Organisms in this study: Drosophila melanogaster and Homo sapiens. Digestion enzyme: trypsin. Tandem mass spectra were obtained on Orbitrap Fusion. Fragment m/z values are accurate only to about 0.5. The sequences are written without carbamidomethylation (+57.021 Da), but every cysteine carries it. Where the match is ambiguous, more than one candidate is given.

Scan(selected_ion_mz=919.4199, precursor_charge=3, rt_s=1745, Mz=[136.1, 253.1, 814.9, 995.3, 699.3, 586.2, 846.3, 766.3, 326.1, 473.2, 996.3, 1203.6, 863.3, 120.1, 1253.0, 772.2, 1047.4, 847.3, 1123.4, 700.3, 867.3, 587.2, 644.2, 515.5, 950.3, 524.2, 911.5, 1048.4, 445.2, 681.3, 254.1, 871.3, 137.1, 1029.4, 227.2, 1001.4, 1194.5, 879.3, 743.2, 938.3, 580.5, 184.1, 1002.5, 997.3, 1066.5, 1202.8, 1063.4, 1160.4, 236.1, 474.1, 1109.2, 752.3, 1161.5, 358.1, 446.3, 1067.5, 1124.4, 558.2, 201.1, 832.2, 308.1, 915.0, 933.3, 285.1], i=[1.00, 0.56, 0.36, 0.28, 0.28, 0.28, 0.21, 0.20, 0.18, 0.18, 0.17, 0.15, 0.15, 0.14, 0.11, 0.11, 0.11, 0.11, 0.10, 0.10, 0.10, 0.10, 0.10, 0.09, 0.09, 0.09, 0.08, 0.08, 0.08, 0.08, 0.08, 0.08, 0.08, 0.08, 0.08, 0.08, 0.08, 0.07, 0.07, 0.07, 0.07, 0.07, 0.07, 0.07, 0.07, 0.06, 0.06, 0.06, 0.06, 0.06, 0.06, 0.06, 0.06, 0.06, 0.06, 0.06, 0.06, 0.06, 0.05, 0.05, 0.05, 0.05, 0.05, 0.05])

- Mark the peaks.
    253.1 y2
  752.3 y6
  867.3 y7
  938.3 y8
  995.3 y9
  1066.5 y10
  1123.4 y11
  326.1 b3
  473.2 b4
  586.2 b5
  699.3 b6
  846.3 b7
  933.3 b8
  1047.4 b9
  524.2 b9++
  1160.4 b10
  1253.0 b24++
  308.1 b3-H2O
  681.3 b6-H2O
  445.2 a4
  558.2 a5
  120.1 F immonium
  136.1 Y immonium
  474.1 b4 M+1
  587.2 b5 M+1
  700.3 b6 M+1
  847.3 b7 M+1
  996.3 y9 M+1
  1048.4 b9 M+1
  1067.5 y10 M+1
  1124.4 y11 M+1
  1161.5 b10 M+1

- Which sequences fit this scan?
  TSHFLLFSNLEDGGDGAGADREDVYA
Reliability: confident